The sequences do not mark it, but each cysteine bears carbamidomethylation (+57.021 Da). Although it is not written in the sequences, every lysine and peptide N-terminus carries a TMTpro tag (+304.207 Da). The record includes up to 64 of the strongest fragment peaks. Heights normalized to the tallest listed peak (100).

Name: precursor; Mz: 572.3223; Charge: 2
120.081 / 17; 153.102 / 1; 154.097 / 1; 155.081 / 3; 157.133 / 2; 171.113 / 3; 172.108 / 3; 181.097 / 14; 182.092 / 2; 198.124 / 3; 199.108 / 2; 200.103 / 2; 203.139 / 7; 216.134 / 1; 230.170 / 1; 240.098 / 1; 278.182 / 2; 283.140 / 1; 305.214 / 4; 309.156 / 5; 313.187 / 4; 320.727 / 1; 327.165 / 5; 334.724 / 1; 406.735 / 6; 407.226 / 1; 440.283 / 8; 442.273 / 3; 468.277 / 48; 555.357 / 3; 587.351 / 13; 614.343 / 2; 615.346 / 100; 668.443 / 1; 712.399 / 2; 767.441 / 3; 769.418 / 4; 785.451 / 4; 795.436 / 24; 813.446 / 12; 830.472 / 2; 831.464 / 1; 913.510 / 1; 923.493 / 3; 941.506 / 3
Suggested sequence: YFPTQAL 95%
Molecular formula: C49[13C]7H83N9[15N]2O14 | Monoisotopic mass: 1142.6297 Da | Error: +0.3 ppm | Backbone bonds with an ion: 5 of 6 | Neutral mass: 1142.630 Da | Stretches of unproven order: A6-L7
Identified fragments:
  120.081 imm(F)
  171.113 int. PT-CO
  172.108 int. QA-CO
  181.097 int. PT-H2O
  199.108 int. PT
  200.103 int. QA
  203.139 y2
  305.214 cleaved tag
  309.156 int. PTQ-H2O
  313.187 y3-H2O
  327.165 int. PTQ
  440.283 a1
  468.277 b1
  587.351 a2
  615.346 b2
  712.399 b3
  785.451 a4
  795.436 b4-H2O
  813.446 b4
  913.510 a5
  923.493 b5-H2O
  941.506 b5

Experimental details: Sampled organism(s): Rattus norvegicus. The sample: material: hippocampus; time: young adult (8 weeks old at start); tmt mix: ethanol gavage and water gavage rats; fraction: 8. Protein cleavage by trypsin. Mass spectrometer used: Q Exactive HF.